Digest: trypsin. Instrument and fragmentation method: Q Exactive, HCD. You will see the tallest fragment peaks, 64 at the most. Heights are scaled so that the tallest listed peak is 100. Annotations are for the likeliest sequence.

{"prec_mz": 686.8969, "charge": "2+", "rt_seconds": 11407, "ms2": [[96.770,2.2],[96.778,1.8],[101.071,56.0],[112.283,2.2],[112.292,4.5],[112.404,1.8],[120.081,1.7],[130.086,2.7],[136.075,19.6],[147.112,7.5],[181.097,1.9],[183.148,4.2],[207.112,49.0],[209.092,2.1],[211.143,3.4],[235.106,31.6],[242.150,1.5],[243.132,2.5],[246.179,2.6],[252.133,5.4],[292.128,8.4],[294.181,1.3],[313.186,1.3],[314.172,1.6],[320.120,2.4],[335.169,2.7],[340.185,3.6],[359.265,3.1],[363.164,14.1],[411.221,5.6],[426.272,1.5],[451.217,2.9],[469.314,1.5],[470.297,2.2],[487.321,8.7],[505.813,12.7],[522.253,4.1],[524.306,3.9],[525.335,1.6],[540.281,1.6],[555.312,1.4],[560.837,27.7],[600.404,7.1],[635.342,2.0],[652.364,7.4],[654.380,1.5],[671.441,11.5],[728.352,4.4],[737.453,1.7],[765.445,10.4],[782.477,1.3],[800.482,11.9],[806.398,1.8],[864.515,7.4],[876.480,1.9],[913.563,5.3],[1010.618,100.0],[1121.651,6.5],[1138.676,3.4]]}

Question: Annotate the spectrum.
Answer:
101.07 → imm. Q
130.09 → y1-NH3
136.08 → imm. Y
147.11 → y1
183.15 → int PL-CO
207.11 → a2
211.14 → int PL
235.11 → b2
242.15 → int IQ
243.13 → int LE
246.18 → y2
292.13 → int YQ
313.19 → int AIQ
314.17 → int LEA
335.17 → a3
340.19 → int PLE
359.27 → y3
363.16 → b3
411.22 → int PLEA
426.27 → int AIQL
469.31 → y4-H2O
470.30 → y4-NH3
487.32 → y4
505.81 → y9++
524.31 → int PLEAI
560.84 → y10-H2O++
600.40 → y5
652.36 → int PLEAIQ
671.44 → y6
782.48 → y7-H2O
800.48 → y7
913.56 → y8
1010.62 → y9
1121.65 → y10-NH3
1138.68 → y10

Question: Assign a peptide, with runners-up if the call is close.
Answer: AYQPLEAIQLVK
Conf.: almost certain, 99%

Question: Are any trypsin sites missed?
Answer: Zero.

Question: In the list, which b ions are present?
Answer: b2 and b3.

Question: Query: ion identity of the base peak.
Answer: m/z 1010.618 = y9; the last 9 residues (PLEAIQLVK), charge 1+.

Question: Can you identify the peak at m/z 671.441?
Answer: Ion y6 is the peak at m/z 671.441: the last 6 residues (AIQLVK), charge 1+.